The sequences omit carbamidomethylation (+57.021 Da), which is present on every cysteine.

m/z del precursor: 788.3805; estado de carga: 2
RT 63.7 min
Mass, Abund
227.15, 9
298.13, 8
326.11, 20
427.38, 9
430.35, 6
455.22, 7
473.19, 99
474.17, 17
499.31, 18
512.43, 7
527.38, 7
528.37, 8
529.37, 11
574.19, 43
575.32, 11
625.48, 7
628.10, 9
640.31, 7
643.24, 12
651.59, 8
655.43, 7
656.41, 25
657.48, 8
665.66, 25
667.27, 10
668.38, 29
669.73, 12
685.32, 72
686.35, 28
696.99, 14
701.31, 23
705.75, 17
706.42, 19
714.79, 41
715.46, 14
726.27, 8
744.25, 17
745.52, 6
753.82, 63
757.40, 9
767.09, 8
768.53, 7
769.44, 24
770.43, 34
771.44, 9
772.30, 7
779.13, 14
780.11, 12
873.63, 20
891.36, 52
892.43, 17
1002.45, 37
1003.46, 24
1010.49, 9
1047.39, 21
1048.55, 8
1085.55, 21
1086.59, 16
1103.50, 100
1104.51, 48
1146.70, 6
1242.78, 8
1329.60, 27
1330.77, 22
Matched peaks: 473.19 y4, 574.19 y5 +T, 891.36 y8 +TSE, 1047.39 y10 +GV, 1146.70 y11 +V, 430.35 b3 +WKD, 529.37 b4 +V, 685.32 b6 +GV, 1002.45 b9 +TSE, 1103.50 b10 +T, 1329.60 b12 +PE, 714.79 b13^2 +V, 455.22 y4-H2O, 298.13 b2-NH3, 667.27 b6-H2O, 668.38 b6-NH3, 769.44 b7-NH3, 1085.55 b10-H2O, 474.17 y4 iso1, 575.32 y5 iso1, 686.35 b6 iso1, 892.43 y8 iso1, 1003.46 b9 iso1, 1048.55 y10 iso1, 1086.59 b10-H2O iso1, 1104.51 b10 iso1, 1330.77 b12 iso1
Candidates:
1) WKDVGVTSETPEVE | very strong, 99%
Mods: none
Molecular formula: C69H106N16O26
Theoretical neutral mass: 1574.7464 Da
Mass error: +0.0 ppm
Bond coverage: 7 of 13
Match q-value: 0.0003
Source protein: Peptide/nickel transport system substrate-binding protein (HNR31_003217, A0A7W0C114)
Species: Thermaerobacillus caldiproteolyticus
Residues the ladder does not order: W1-D3, G5-V6, T7-E9, P11-E12

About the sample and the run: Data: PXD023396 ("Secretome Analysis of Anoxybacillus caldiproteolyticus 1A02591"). Source species: Thermaerobacillus caldiproteolyticus. Experimental condition: strain: 1A02591; material: culture supernatant (secretome); medium: casein medium (0.3% casein, 0.2% yeast extract, artificial seawater, pH 7.5); time: 12 h growth at 55°C; extract: TCA/acetone precipitated proteins, trypsin digest; genome: JAEILW000000000. Digestion protease: trypsin. Fragmentation: CID; instrument: LTQ Orbitrap Elite. Fragment tolerance: 0.5 m/z.